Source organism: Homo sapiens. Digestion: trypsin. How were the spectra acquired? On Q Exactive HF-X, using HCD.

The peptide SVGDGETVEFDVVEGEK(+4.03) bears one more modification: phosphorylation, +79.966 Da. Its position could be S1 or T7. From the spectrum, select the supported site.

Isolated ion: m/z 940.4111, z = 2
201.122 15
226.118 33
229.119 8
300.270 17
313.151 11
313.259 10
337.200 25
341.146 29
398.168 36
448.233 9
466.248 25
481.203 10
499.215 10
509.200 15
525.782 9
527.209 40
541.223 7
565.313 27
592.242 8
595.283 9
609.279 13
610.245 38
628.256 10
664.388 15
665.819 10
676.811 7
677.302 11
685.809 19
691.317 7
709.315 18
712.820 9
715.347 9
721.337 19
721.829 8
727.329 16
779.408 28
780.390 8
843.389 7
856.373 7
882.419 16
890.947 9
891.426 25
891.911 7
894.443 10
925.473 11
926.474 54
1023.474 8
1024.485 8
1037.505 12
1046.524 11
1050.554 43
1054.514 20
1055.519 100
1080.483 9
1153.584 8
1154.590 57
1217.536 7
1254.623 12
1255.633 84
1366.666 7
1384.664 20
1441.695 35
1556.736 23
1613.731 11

With the modification on S1 there is a fit to y11 at 1255.633, y13 at 1441.695 and y14 at 1556.736; with it on T7 there is not. The position is S1, as in S(+79.97)VGDGETVEFDVVEGEK(+4.03).

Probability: 0.99
Peak assignments: y3 = 337.200, y4 = 466.248, y5 = 565.313, y6 = 664.388, y7 = 779.408, y8 = 926.474, y9 = 1055.519, y10 = 1154.590, y11 = 1255.633, y12 = 1384.664, y13 = 1441.695, y14 = 1556.736, y15 = 1613.731, y4-H2O = 448.233, y9-H2O = 1037.505, y12-H2O = 1366.666, b3-H3PO4 = 226.118, b4-H3PO4 = 341.146, b5-H3PO4 = 398.168, b6-H3PO4 = 527.209, b7-H3PO4 = 628.256, b8-H3PO4 = 727.329, b9-H3PO4 = 856.373, b12-H3PO4 = 1217.536, prec-H3PO4^2+ = 891.426, int(TV) = 201.122, int(VE) = 229.119